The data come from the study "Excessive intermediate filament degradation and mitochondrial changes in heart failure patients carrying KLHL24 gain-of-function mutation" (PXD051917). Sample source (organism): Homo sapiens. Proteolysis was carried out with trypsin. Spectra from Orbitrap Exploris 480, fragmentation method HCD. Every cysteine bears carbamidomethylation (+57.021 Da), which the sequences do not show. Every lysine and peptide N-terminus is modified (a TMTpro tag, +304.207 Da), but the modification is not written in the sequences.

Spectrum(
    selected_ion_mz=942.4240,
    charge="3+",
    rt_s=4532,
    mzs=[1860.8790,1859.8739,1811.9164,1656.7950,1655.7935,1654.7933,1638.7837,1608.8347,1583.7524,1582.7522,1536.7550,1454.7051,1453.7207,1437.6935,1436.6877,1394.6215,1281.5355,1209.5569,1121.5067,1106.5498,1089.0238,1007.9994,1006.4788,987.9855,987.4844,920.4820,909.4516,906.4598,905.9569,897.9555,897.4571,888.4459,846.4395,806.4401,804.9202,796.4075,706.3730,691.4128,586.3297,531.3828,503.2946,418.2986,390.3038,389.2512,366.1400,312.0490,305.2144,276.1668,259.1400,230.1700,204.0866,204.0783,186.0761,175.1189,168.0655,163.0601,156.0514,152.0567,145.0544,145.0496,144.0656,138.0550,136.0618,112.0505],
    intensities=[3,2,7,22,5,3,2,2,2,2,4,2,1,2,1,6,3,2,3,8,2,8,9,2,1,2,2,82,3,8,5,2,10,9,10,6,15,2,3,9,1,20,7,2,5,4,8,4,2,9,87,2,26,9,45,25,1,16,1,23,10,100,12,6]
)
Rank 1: ILCDNADN(+1216.42)ITR (0.90)
Formula: C106[13C]7H190N20[15N]2O58S
Mass error: +0.4 ppm
Measured neutral mass: 2824.250 Da
Residues the ladder does not order: A6-D7
Interpreted peaks:
m/z 138.0550: ox HexNAc fragment
m/z 204.0866: ox HexNAc
m/z 906.4598: Y1++
m/z 168.0655: ox HexNAc-2H2O
m/z 186.0761: ox HexNAc-H2O
m/z 418.2986: b1+
m/z 804.9202: Y0++
m/z 144.0656: ox HexNAc fragment
m/z 175.1189: y1+
m/z 531.3828: b2+
m/z 806.4401: b4+
m/z 1007.9994: Y2++
m/z 1106.5498: b7+
m/z 305.2144: whole tag
m/z 390.3038: a1+
m/z 1811.9164: Y1+
m/z 366.1400: ox HexHexNAc
m/z 276.1668: y2+
m/z 920.4820: b5+
m/z 1089.0238: Y3++
m/z 259.1400: y2-NH3+
m/z 1608.8347: Y0+
m/z 691.4128: b3+
m/z 389.2512: y3+
m/z 503.2946: y4+